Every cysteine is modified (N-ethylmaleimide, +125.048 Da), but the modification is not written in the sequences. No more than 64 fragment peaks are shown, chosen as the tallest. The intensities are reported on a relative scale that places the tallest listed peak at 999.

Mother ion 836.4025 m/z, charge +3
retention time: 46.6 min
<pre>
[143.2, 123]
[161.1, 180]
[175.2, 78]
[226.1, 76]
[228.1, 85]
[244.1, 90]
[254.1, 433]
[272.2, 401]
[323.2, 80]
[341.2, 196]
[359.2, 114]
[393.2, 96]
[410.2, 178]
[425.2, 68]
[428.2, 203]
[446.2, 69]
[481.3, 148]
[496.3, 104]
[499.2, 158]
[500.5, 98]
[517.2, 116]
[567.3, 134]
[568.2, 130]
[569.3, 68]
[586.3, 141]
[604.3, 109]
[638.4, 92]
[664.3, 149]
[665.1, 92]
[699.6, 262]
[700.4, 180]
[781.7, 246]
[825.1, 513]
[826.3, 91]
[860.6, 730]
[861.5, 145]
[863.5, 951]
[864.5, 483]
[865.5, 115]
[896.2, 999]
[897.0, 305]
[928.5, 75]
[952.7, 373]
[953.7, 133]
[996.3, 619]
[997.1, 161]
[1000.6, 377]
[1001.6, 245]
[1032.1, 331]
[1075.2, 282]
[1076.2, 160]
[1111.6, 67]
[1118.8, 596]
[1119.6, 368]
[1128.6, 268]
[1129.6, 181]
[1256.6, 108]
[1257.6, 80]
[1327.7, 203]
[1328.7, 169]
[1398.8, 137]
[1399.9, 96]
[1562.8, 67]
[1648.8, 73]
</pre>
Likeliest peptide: [+42.0106]-TQSSASLAASYAAQQHPQAAASYR
Probability correct: 85%
Modifications: acetylation on the N-terminus; Formula: C106H163N33O38; Monoisotopic mass: 2506.1837 Da; Bond coverage: 20 of 23; Residues whose order the peaks leave open: T1-Q2, P17-Q18, S22-Y23
Peak assignments: 175.2 = y1, 244.1 = a2, 254.1 = b2-18, 272.2 = b2, 341.2 = b3-18, 359.2 = b3, 425.2 = y3, 428.2 = b4-18, 446.2 = b4, 496.3 = y4, 499.2 = b5-18, 517.2 = b5, 567.3 = y5, 586.3 = b6-18, 604.3 = b6, 638.4 = y6, 664.3 = y12(2+), 781.7 = y14(2+), 825.1 = y15(2+), 860.6 = y16(2+), 863.5 = y8, 864.5 = y8+i, 896.2 = y17(2+), 928.5 = b10-18, 952.7 = y18(2+), 996.3 = y19(2+), 1000.6 = y9, 1001.6 = y9+i, 1075.2 = y21(2+), 1111.6 = y10-17, 1118.8 = y22(2+), 1128.6 = y10, 1129.6 = y10+i, 1256.6 = y11, 1257.6 = y11+i, 1327.7 = y12, 1328.7 = y12+i, 1398.8 = y13, 1399.9 = y13+i, 1648.8 = y15

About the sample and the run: Species in the dataset: Homo sapiens and Mus musculus. Sample details: extract: in-gel tryptic digest. Cleavage enzyme: trypsin. Instrument = Orbitrap Fusion Lumos; fragmentation = HCD. Expect fragment mass errors of up to 0.5 m/z.